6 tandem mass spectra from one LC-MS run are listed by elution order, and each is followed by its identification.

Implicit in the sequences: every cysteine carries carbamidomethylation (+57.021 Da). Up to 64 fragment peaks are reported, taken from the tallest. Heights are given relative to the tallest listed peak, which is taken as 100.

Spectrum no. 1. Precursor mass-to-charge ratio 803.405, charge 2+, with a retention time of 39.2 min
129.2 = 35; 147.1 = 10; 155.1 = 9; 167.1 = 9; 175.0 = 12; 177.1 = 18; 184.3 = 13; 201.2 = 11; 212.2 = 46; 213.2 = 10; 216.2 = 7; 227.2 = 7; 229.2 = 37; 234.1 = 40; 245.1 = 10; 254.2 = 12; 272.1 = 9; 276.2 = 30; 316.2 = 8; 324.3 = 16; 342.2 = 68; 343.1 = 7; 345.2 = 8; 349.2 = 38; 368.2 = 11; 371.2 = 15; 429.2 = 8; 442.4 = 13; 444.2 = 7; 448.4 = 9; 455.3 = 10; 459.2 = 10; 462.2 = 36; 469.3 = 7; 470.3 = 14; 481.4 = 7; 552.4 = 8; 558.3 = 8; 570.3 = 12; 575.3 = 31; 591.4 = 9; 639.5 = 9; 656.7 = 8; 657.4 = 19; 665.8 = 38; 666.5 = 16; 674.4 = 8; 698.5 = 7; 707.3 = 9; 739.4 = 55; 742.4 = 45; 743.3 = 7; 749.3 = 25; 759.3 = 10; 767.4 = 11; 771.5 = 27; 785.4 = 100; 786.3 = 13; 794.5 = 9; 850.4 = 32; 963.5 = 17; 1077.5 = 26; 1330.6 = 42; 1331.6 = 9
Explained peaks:
y1 175.0
y2 or b2 276.2
y3-NH3 316.2
a3 345.2
b8²⁺ 429.2
b11²⁺ 558.3
y14²⁺ or b14²⁺ 665.8
b7-NH3 or y15²⁺ 739.4
y8 749.3
p-H2O²⁺ 794.5
y9 850.4
y10 963.5
y11 1077.5
y14 1330.6
y14 iso1 1331.6
Best candidate: KM[Oxidation]PGVNLTGNSASGTR
Match probability: 99%
Mods: oxidation on M2 | Elemental formula: C64H112N22O24S | Bonds covered: 7 of 15 | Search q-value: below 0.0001 | Observed mass: 1604.795 Da | Stretches of unproven order: K1-M2, P3-V5, G9-S11, A12-T15

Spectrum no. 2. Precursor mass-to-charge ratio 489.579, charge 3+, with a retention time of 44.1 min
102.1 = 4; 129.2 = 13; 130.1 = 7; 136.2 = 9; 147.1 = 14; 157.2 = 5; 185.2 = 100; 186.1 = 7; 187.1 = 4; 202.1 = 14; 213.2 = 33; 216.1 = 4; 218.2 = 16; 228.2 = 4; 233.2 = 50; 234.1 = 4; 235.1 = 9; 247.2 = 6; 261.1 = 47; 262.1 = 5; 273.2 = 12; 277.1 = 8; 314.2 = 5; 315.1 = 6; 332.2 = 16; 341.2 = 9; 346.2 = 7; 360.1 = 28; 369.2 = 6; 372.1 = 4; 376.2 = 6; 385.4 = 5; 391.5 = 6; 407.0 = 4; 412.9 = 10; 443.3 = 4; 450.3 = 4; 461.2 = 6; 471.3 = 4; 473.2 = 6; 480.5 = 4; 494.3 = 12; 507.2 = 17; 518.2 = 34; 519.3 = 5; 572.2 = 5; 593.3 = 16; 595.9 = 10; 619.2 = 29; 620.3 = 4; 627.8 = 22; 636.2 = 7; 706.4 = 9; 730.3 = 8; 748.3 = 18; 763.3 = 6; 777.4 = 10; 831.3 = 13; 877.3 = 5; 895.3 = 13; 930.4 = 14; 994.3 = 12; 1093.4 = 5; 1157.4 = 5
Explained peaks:
y1-H2O 129.2
Imm-Y 136.2
y1 147.1
a2 185.2
b2 213.2
y2 218.2
y3-H2O 314.2
y3-NH3 315.1
y3 332.2
b6²⁺ 360.1
y4-H2O 443.3
y4 461.2
b4 473.2
y5 518.2
y5 iso1 519.3
b5 572.2
y6 619.2
y6 iso1 620.3
y11²⁺ 627.8
y7-H2O 730.3
y7 748.3
y8-H2O 877.3
y8 895.3
y9 994.3
y10 1157.4
Best candidate: IVPYVM[Oxidation]ETGENAK
Match probability: 99%
Mods: oxidation on M6 | Elemental formula: C64H103N15O22S | Bonds covered: 11 of 12 | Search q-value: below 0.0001 | Observed mass: 1465.715 Da | Stretches of unproven order: I1-V2

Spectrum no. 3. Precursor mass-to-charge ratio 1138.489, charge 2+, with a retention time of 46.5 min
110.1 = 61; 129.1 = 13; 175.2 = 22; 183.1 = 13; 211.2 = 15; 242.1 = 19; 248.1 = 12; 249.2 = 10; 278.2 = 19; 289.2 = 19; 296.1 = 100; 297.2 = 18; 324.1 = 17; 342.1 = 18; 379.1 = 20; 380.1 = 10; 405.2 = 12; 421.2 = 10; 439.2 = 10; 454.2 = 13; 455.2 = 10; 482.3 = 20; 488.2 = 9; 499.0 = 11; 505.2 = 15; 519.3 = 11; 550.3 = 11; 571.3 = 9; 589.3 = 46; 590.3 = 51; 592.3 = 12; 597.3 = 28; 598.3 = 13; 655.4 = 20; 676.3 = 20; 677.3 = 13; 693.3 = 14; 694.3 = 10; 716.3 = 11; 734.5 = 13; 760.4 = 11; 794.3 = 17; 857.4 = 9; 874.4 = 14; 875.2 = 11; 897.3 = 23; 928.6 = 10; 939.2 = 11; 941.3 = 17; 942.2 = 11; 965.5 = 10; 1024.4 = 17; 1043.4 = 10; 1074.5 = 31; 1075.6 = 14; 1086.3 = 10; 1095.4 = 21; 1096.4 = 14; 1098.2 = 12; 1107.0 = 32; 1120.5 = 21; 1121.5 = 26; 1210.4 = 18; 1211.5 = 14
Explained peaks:
Imm-H 110.1
y1 175.2
b3-H2O 278.2
y2 289.2
b3 296.1
a4 454.2
b4 482.3
y4-NH3 488.2
y4 505.2
y5 592.3
b5 597.3
b5 iso1 598.3
y6-NH3 676.3
y6 or b6-H2O 693.3
y7 794.3
b7-NH3 857.4
b7 874.4
y8 941.3
y8 iso1 942.2
Best candidate: TGHWDNYKDAM[Oxidation]FTTSSENR
Match probability: 99%
Mods: oxidation on M11 | Elemental formula: C96H138N28O35S | Bonds covered: 10 of 18 | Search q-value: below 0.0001 | Observed mass: 2274.963 Da | Stretches of unproven order: T1-H3, N6-Y7, K8-M11, S16-E17

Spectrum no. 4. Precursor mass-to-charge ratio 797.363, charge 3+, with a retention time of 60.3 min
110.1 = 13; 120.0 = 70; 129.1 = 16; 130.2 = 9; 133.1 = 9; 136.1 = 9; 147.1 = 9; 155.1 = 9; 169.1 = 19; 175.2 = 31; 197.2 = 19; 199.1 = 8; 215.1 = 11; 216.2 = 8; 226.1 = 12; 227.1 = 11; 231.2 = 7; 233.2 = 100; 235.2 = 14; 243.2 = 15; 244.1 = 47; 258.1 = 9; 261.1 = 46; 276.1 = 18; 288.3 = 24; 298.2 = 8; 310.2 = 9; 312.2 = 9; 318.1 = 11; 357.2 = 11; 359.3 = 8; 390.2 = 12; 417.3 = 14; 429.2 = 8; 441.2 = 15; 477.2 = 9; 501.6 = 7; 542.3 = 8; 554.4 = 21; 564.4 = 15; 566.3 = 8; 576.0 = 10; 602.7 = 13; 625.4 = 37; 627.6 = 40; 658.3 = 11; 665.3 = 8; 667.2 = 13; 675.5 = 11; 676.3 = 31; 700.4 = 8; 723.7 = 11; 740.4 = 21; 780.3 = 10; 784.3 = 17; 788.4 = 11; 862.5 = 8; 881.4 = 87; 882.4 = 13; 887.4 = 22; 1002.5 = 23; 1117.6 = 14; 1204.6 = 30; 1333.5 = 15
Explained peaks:
Imm-F 120.0
Imm-Y 136.1
y1 175.2
b2-H2O 226.1
b2 244.1
b3 357.2
y3 390.2
y8²⁺ 441.2
y4 477.2
y5 564.4
y13-H2O²⁺ 676.3
y7 784.3
y8 881.4
y8 iso1 882.4
Best candidate: DQLSNSQTFM[Oxidation]GGNIPGYSSTNR
Match probability: 90%
Mods: oxidation on M10 | Elemental formula: C98H152N30O38S | Bonds covered: 8 of 21 | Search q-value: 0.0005 | Observed mass: 2389.067 Da | Stretches of unproven order: D1-Q2, S4-I14, G16-Y17, T20-N21

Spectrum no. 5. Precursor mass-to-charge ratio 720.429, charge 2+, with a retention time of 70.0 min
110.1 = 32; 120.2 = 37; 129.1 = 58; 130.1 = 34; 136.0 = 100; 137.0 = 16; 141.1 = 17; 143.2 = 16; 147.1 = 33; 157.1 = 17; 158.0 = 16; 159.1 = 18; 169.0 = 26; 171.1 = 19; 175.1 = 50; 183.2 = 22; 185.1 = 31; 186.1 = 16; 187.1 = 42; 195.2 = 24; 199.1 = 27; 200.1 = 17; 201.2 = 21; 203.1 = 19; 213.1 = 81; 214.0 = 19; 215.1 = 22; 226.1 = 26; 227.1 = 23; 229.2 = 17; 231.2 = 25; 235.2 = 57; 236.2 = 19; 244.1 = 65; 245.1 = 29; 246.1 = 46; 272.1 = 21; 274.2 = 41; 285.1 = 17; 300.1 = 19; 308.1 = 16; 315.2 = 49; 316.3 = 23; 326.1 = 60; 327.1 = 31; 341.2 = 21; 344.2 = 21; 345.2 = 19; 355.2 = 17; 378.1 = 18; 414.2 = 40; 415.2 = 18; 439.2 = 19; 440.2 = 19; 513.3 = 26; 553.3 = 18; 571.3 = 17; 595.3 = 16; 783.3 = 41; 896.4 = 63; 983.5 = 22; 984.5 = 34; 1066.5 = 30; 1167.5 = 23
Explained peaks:
y1-H2O 129.1
y1 147.1
a2 203.1
b2-H2O 213.1
y2-H2O 226.1
b2 231.2
y2 244.1
y3 315.2
b3-H2O 326.1
b3 344.2
y4 414.2
b4-H2O 439.2
y5 513.3
y6-NH3 595.3
y10 983.5
Best candidate: ETLLGNSLVVVAPK
Match probability: 99%
Mods: none | Elemental formula: C65H114N16O20 | Bonds covered: 8 of 13 | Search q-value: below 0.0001 | Observed mass: 1438.843 Da | Stretches of unproven order: E1-T2, G5-V9

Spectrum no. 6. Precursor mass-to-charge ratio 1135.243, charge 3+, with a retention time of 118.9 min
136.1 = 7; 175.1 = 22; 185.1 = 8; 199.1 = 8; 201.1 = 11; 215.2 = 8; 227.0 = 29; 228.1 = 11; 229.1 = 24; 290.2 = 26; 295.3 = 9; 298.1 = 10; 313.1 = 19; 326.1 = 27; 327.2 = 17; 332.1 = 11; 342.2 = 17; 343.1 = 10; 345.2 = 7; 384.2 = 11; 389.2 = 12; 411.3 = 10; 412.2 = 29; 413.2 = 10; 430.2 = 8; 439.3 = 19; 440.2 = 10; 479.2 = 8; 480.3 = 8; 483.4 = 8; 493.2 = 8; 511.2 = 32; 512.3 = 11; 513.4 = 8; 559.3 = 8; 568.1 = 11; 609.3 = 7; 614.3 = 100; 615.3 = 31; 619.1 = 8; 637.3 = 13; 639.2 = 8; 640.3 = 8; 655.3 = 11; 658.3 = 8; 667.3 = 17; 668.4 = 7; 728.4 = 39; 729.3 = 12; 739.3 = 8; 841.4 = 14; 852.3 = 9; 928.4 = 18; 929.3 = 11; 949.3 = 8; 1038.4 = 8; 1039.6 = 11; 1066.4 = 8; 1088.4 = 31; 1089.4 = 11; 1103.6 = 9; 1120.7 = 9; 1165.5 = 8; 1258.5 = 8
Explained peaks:
Imm-Y 136.1
y1 175.1
y2 290.2
b4 345.2
y3 389.2
y5 614.3
y5 iso1 615.3
b6-H2O 637.3
b6 655.3
y6 728.4
y6 iso1 729.3
y7 841.4
y8 928.4
y8 iso1 929.3
b10 1066.4
y9 1088.4
y9 iso1 1089.4
b11 1165.5
y11 1258.5
Best candidate: GTSVYFPSQVVPMLPEVLSNGLCSLNPQVDR
Match probability: 90%
Mods: only the fixed ones | Elemental formula: C150H239N39O47S2 | Bonds covered: 13 of 30 | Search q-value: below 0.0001 | Observed mass: 3402.707 Da | Stretches of unproven order: G1-V4, Y5-F6, P7-V10, P12-N20, G21-L22, P27-Q28

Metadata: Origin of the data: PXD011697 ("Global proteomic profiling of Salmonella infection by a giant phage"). Sample: Salmonella phage SPN3US. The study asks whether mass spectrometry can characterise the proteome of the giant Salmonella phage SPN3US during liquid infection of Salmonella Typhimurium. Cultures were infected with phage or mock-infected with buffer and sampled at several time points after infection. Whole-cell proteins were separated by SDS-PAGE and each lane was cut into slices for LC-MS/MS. Cells pelleted, boiled in SDS buffer, separated on 12% SDS-PAGE, each lane cut into six slices, reduced (TCEP), alkylated (iodoacetamide), trypsin digested in gel; HPLC-ESI-MS/MS on Orbitrap Fusion Lumos. Conditions of this sample: material: cells; medium: M9CA medium with glucose. Proteins were digested with trypsin. Note that the instrument was Orbitrap Fusion Lumos. The fragment scans are low resolution (about ±0.5 m/z).